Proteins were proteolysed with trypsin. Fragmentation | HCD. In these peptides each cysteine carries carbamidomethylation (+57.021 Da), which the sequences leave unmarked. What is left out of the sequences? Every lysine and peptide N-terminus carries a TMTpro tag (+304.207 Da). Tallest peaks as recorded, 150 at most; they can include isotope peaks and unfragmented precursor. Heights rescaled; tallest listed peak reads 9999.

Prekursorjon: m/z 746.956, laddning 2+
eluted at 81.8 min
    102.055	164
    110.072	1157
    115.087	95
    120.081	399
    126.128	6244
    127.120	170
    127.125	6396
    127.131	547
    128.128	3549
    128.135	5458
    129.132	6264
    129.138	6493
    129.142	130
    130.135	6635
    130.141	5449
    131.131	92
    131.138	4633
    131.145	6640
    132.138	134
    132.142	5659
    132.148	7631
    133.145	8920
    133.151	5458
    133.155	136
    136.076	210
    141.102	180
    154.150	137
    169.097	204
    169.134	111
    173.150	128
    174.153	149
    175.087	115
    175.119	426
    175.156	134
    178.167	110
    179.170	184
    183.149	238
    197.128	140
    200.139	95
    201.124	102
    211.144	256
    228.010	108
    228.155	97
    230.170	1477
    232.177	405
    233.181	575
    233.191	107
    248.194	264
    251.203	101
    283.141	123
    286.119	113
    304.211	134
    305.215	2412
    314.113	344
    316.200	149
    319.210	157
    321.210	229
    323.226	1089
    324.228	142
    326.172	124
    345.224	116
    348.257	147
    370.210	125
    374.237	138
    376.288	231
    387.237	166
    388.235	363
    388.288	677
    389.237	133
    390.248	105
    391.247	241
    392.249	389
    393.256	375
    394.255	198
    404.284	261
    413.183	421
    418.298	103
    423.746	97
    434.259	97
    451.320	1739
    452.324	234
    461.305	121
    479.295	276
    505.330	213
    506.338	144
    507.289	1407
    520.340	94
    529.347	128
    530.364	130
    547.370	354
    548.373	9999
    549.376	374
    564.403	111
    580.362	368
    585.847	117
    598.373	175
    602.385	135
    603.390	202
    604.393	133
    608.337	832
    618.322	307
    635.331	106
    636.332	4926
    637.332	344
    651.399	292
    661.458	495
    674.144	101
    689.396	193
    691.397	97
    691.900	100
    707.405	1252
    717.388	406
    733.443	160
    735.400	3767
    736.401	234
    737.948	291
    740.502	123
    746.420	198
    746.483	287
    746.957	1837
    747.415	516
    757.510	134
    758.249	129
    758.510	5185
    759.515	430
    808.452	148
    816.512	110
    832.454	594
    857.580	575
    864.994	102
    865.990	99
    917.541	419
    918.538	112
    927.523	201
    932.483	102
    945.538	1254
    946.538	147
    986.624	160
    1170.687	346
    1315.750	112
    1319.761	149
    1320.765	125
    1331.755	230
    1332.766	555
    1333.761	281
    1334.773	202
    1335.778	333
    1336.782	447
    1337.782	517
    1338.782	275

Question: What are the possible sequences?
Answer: W(ox)EVPLPK 0.90

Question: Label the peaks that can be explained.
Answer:
mz,ion
102.055,imm E
126.128,reporter
127.120,reporter
127.125,reporter
127.131,reporter
128.128,reporter
128.135,reporter
129.132,reporter
129.138,reporter
129.142,reporter
130.135,reporter
130.141,reporter
131.131,reporter
131.138,reporter
131.145,reporter
132.138,reporter
132.142,reporter
132.148,reporter
133.145,reporter
133.151,reporter
133.155,reporter
169.134,internal-VP-CO
183.149,internal-PL-CO
197.128,internal-VP
211.144,internal-PL
305.215,whole tag
326.172,internal-EVP
451.320,y1
452.324,y1 isotope
479.295,a1
507.289,b1
530.364,y2-H2O
548.373,y2
549.376,y2 isotope
608.337,a2
618.322,b2-H2O
636.332,b2
637.332,b2 isotope
661.458,y3
707.405,a3
717.388,b3-H2O
735.400,b3
736.401,b3 isotope
737.948,prec-H2O++
740.502,y4-H2O
746.957,prec++
758.510,y4
759.515,y4 isotope
832.454,b4
857.580,y5
917.541,a5
918.538,a5 isotope
927.523,b5-H2O
945.538,b5
946.538,b5 isotope
986.624,y6

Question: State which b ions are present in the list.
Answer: b1, b2, b3, b4 and b5.